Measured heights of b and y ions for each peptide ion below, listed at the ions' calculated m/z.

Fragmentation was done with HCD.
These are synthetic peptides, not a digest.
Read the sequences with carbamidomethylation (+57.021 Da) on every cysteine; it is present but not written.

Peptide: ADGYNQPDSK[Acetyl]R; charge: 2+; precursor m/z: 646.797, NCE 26
175.12 3 y1
187.07 2 b2
244.09 5 b3
345.22 2 y2
407.16 4 b4
432.26 7 y3
443.72 2 y7^2
521.20 6 b5
525.25 2 y8^2
547.28 3 y4
553.76 3 y9^2
611.28 1 y10^2
644.34 100 y5
649.26 11 b6
772.39 15 y6
886.44 22 y7
1106.52 2 y9

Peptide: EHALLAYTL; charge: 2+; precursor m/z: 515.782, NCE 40
132.10 50 y1
233.15 55 y2
267.11 56 b2
338.15 100 b3
451.23 51 b4
564.31 42 b5
635.35 59 b6
798.41 5 b7

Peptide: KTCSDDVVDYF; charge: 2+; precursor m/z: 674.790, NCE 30
166.09 41 y1
329.15 32 y2
354.14 2 b6^2
390.18 3 b3
403.67 3 b7^2
444.18 2 y3
477.21 3 b4
510.72 3 b9^2
592.24 6 b5
707.27 20 b6
806.33 59 b7
905.40 29 b8
1020.43 100 b9
1183.49 12 b10

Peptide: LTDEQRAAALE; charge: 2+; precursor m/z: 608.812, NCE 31
148.06 41 y1
215.14 27 b2
261.14 48 y2
330.17 3 b3
332.18 6 y3
407.71 6 b7^2
443.22 12 b8^2
478.74 19 b9^2
535.29 2 b10^2
630.36 9 y6
743.37 11 b6
758.42 16 y7
814.41 6 b7
885.44 27 b8
887.46 11 y8
956.48 100 b9
1002.49 56 y9
1069.56 23 b10
1103.53 26 y10

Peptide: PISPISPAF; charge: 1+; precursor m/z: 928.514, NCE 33
166.09 2 y1
211.14 23 b2
237.12 9 y2
298.18 100 b3
334.18 69 y3
395.23 19 b4
421.21 45 y4
508.31 16 b5
595.34 26 b6
631.34 34 y6
692.40 3 b7
718.38 12 y7
763.43 5 b8

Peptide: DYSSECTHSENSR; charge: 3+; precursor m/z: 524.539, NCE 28
279.10 9 b2
366.13 1 b3
495.71 6 y8^2
505.24 1 y4
560.23 7 y9^2
592.27 5 y5
603.74 25 y10^2
647.26 100 y11^2
729.33 4 y6
830.38 2 y7
990.41 1 y8

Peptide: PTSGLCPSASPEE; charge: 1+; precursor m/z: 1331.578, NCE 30
199.11 6 b2
343.16 38 b4
374.16 74 y3
456.25 24 b5
461.19 21 y4
616.28 59 b6
713.33 6 b7
716.31 100 y7
800.36 14 b8
871.40 25 b9
876.34 26 y8
958.43 52 b10
1184.53 8 b12

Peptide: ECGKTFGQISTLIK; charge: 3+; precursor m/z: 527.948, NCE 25
147.11 12 y1
260.20 8 y2
281.18 3 y5^2
290.08 7 b2
337.73 13 y6^2
373.28 5 y3
401.76 3 y7^2
430.27 3 y8^2
454.70 3 b8^2
474.33 14 y4
503.80 2 y9^2
511.24 2 b9^2
554.32 3 y10^2
561.36 100 y5
618.37 5 y11^2
646.88 69 y12^2
674.44 61 y6
726.90 10 y13^2
802.50 7 y7
859.52 11 y8
908.39 3 b8
1006.59 2 y9
1107.64 2 y10

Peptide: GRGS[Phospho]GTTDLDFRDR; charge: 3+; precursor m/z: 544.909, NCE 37
175.12 22 y1
214.13 3 b2
271.15 1 b3
290.15 3 y2
297.16 100 y4^2
354.67 2 y5^2
411.22 34 y6^2
468.73 1 y7^2
519.25 3 y8^2
569.78 1 y9^2
593.32 2 y4
598.29 4 y10^2
812.29 3 b8

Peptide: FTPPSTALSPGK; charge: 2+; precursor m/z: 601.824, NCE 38
147.11 15 y1
204.13 18 y2
249.12 9 b2
301.19 69 y3
388.22 29 y4
429.24 42 y9^2
477.77 100 y10^2
501.30 9 y5
572.34 9 y6
673.39 14 y7
760.42 26 y8
857.47 53 y9
954.53 25 y10

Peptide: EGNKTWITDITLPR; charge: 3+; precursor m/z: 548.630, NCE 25
175.12 7 y1
243.66 2 y4^2
272.17 18 y2
300.20 5 y5^2
358.67 2 b6^2
385.26 22 y3
408.23 6 y7^2
415.21 2 b7^2
429.21 2 b4
464.78 1 y8^2
465.74 3 b8^2
486.30 100 y4
523.25 7 b9^2
530.26 2 b5
599.39 31 y5
630.32 2 b11^2
672.39 2 y11^2
714.41 42 y6
716.34 17 b6
729.41 1 y12^2
815.46 39 y7
829.42 10 b7
928.55 1 y8
930.47 2 b8
1045.49 11 b9

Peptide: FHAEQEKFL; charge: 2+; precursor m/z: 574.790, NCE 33
132.10 17 y1
279.17 24 y2
285.13 100 b2
356.17 29 b3
407.27 8 y3
435.71 17 b7^2
485.21 14 b4
501.26 21 y8^2
509.24 10 b8^2
613.27 13 b5
742.32 28 b6
864.45 11 y7
870.41 14 b7

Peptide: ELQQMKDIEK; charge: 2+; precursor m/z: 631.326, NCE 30
147.11 100 y1
243.13 32 b2
276.16 55 y2
371.19 21 b3
389.24 52 y3
446.23 6 y7^2
499.25 17 b4
504.27 55 y4
510.26 66 y8^2
566.81 63 y9^2
630.29 6 b5
632.36 51 y5
763.40 82 y6
873.41 70 b7
891.46 95 y7
986.50 30 b8
1019.52 61 y8
1115.54 30 b9